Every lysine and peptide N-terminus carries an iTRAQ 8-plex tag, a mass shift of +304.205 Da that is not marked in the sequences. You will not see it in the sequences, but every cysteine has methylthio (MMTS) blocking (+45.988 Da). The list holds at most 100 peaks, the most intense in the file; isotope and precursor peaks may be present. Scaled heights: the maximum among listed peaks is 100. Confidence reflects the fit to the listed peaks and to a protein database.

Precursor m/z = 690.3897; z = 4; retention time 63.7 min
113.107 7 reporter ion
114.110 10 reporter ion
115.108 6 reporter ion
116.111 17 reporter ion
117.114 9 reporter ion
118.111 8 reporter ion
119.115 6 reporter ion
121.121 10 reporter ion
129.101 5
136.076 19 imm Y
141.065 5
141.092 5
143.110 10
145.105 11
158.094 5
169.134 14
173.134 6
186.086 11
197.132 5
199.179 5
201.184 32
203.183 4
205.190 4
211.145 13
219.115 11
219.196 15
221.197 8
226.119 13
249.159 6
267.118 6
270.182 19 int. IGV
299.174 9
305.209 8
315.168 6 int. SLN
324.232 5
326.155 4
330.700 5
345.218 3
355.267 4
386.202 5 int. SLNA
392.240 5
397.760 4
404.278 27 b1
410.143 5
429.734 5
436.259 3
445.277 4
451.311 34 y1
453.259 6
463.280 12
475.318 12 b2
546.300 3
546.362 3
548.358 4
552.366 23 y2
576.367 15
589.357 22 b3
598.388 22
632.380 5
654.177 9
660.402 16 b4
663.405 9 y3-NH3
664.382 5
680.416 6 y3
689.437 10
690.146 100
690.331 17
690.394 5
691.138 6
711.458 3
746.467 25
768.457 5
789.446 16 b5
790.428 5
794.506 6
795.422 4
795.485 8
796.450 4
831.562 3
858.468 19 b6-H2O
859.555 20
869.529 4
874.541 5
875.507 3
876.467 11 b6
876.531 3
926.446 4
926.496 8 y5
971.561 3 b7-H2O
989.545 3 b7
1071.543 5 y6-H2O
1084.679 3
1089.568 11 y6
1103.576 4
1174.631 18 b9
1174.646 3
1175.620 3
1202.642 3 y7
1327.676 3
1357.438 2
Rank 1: VANAESLNAIGVLIYMDQTK
P(correct): 99%
Chemical formula: C108[13C]14H204N30[15N]2O37S | Theoretical neutral mass: 2757.5196 Da | Explained intensity: 38% | Bonds covered: 14 of 19 | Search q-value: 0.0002 | Protein's organism: Homo sapiens | Order taken from the database: N8-A9, I10-L13, M16-D17

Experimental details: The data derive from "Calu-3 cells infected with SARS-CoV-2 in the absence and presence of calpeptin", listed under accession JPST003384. organism=Homo sapiens. Sample details: strain: Calu-3; material: cells. Digestion: trypsin. Instrument for these spectra: TripleTOF 5600.